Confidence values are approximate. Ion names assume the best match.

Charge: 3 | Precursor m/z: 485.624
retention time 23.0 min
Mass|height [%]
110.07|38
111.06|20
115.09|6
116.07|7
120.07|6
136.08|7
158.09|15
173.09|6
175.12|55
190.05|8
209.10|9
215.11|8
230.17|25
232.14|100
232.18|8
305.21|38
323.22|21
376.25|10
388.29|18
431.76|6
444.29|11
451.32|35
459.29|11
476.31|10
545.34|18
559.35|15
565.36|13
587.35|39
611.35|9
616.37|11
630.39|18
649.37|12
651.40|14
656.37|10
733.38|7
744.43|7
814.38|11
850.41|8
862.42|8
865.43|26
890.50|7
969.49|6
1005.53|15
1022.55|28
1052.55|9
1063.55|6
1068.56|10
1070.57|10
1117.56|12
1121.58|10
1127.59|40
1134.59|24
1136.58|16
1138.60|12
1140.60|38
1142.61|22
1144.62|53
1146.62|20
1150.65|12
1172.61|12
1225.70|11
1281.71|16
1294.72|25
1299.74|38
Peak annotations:
| m/z | ion |
|---|---|
| 305.21 | whole tag |
| 451.32 | y1+ |
| 545.34 | b2-NH3+ |
| 565.36 | y2+ |
| 616.37 | b3-NH3+ |
| 744.43 | b4-NH3+ |
| 890.50 | b5+ |
Potential peptides:
* [TMTpro]-RTAQENK[TMTpro] (confidence 85%)
Cleavages seen: 2 of 6; Protein match: Cyclin-dependent kinase inhibitor 1C (Cdkn1c, P49919); Protein positions: 312-318; Organism: Mus musculus; Residues whose order the peaks leave open: R1-E5

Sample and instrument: The sample was taken from Mus musculus. The sample: material: chondrocytes; extract: total protein (unenriched); fraction: 03. The proteins underwent trypsin digestion. MS used: Orbitrap Fusion Lumos.